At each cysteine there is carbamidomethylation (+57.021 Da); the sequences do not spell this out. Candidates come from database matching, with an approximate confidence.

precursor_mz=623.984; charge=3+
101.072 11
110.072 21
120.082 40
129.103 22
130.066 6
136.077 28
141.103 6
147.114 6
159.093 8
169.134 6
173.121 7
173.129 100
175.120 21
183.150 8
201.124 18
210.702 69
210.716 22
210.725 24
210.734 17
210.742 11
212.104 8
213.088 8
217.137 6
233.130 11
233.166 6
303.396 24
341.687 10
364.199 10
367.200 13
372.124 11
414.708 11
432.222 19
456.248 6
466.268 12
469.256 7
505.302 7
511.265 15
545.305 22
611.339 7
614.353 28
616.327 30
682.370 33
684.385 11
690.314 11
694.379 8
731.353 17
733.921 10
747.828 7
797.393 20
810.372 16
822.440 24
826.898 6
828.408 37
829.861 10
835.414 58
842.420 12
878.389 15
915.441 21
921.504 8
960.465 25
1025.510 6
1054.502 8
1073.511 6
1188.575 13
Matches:
1. SLPERQPFSPDFFFR - 99%
Modifications: none | Molecular formula: C89H124N22O23 | Share of listed intensity explained: 36% | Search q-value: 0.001 | Protein match: Persulfide dioxygenase ETHE1, mitochondrial (CG30022;CG30023, Q86PD3) | Organism: Drosophila melanogaster | Neutral mass: 1868.930 Da | Peptide ends: one end was not made by the enzyme | Residues the ladder does not order: S1-L2, P3-F8
Peak identities:
101.072,Q immonium
120.082,F immonium
173.129,a2
175.120,y1
201.124,b2
414.708,y6++
469.256,y3
511.265,int(PERQ)
616.327,y4
731.353,y5
826.898,y13-NH3++
828.408,y6
835.414,y13++
915.441,y7
1025.510,b9-NH3

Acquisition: The biological source of the sample is Drosophila melanogaster. The enzyme used for digestion was trypsin. Peptides were fragmented with HCD.